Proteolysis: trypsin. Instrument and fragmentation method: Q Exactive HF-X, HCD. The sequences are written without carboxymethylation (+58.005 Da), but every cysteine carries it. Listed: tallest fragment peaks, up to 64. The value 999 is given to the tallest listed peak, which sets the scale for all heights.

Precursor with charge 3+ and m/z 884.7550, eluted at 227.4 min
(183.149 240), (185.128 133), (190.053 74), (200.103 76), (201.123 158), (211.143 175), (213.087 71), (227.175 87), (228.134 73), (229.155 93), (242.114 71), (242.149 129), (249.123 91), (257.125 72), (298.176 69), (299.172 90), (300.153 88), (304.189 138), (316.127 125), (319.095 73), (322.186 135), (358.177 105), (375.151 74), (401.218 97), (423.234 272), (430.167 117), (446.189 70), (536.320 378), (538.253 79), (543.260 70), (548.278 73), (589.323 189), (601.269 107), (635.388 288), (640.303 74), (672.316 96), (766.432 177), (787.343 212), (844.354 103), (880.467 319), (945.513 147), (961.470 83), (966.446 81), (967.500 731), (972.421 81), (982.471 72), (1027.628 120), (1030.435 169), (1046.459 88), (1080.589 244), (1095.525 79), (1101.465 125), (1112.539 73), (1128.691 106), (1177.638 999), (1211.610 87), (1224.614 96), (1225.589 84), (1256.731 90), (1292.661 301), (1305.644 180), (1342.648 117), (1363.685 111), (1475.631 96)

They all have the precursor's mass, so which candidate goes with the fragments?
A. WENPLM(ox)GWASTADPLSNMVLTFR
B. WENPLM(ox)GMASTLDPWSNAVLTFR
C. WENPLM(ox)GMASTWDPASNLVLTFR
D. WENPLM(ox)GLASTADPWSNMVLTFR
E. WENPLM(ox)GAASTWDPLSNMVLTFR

Option A.

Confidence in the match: 0.99
Annotated peaks:
m/z 1177.638: y(10)
m/z 967.500: y(8)
m/z 536.320: y(4)
m/z 880.467: y(7)
m/z 1292.661: y(11)
m/z 635.388: y(5)
m/z 423.234: y(3)
m/z 1080.589: y(9)
m/z 183.149: PL-28 internal
m/z 787.343: b(6)
m/z 589.323: y(10)^2+
m/z 766.432: y(6)
m/z 211.143: PL internal
m/z 1030.435: b(8)
m/z 201.123: LS internal
m/z 322.186: y(2)
m/z 316.127: b(2)
m/z 1101.465: b(9)
m/z 430.167: b(3)
m/z 1363.685: y(12)
m/z 358.177: PLM(ox) internal
m/z 844.354: b(7)
m/z 1475.631: b(13)
m/z 672.316: PLM(ox)GWA internal
m/z 249.123: TF internal
m/z 966.446: b(8)-64
m/z 640.303: b(5)
m/z 375.151: STAD internal
m/z 213.087: DP internal
m/z 543.260: PLSNM internal
m/z 298.176: PLS internal